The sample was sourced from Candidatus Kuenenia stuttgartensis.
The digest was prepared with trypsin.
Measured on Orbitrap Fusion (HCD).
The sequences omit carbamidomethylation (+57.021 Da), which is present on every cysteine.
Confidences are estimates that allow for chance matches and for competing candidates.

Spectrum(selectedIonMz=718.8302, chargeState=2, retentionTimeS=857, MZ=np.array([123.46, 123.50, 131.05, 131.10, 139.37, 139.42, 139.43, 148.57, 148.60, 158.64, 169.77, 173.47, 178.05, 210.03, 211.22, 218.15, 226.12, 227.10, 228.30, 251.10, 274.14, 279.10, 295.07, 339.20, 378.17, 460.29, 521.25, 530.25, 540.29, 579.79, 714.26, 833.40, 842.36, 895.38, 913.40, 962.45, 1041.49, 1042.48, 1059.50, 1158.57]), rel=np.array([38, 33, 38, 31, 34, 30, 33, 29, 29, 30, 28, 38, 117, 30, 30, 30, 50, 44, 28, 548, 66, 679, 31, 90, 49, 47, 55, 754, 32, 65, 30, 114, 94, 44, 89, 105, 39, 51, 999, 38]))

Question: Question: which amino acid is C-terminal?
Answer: K (lysine).

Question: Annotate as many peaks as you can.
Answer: 218.15 -> y2 | 227.10 -> int. PE | 251.10 -> a2 | 279.10 -> b2 | 378.17 -> b3 | 460.29 -> y4 | 521.25 -> y9-H2O(2+) | 530.25 -> y9(2+) | 579.79 -> y10(2+) | 714.26 -> int. PEDEEN | 833.40 -> y7 | 962.45 -> y8 | 1041.49 -> y9-H2O | 1042.48 -> y9-NH3 | 1059.50 -> y9 | 1158.57 -> y10

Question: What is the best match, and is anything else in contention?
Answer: DYVPEDEENKAK 0.99

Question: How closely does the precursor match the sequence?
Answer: The expected m/z is 718.8306, making the error -0.6 ppm.

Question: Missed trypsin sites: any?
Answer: 1 missed: after K10.